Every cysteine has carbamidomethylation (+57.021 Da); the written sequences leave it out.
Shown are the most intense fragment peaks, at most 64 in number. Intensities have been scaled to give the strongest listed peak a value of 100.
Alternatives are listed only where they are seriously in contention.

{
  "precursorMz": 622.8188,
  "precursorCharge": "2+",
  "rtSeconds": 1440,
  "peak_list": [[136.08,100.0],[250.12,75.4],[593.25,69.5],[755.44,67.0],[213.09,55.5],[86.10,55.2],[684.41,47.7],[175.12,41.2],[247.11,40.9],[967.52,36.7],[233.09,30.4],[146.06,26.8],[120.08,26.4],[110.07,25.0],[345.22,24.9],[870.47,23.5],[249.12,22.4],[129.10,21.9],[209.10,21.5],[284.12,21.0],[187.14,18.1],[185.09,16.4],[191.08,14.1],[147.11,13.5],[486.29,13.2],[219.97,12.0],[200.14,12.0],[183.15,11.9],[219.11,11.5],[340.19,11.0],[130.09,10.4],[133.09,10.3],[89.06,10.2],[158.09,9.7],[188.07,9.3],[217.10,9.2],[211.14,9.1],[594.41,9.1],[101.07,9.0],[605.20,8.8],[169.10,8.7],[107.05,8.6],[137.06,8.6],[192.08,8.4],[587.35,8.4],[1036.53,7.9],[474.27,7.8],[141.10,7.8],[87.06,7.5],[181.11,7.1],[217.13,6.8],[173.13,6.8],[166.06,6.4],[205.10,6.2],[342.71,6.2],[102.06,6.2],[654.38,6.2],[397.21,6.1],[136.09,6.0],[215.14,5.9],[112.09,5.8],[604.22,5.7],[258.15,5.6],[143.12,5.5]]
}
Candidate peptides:
- NYPDAPLEGIR (99%)
Calculated monoisotopic mass: 1243.6197 Da | Error: +2.7 ppm | Source protein: 5-oxoprolinase (OXP1, P28273) | Residues: 43-53 | Species: Saccharomyces cerevisiae | Order taken from the database: N1-Y2, G9-I10
Annotated peaks: 86.10 = Imm-L/I | 87.06 = a1 | 102.06 = Imm-E | 112.09 = Imm-R-NH3 | 136.08 = Imm-Y | 141.10 = int(AP-CO) | 158.09 = y1-NH3 | 169.10 = int(AP) | 175.12 = y1 | 183.15 = int(PL-CO) | 185.09 = int(PD-CO) | 211.14 = int(PL) | 213.09 = int(PD) | 250.12 = a2 | 284.12 = int(PDA) | 340.19 = int(PLE) | 342.71 = y6²⁺ | 345.22 = y3 | 397.21 = int(DAPL) | 474.27 = y4 | 587.35 = y5 | 684.41 = y6 | 755.44 = y7 | 870.47 = y8 | 967.52 = y9

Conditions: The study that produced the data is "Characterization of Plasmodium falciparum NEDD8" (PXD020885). The analysed material came from Saccharomyces cerevisiae. Sample conditions: strain: BY4741; material: anti-HA immunoprecipitate of cell lysate; genotype: rub1 deletion expressing HA-tagged P. falciparum NEDD8; treatment: anti-HA immunoprecipitation; medium: YPD; extract: in-gel tryptic digest. For digestion, trypsin was used. MS/MS on Q Exactive HF, fragmentation by HCD.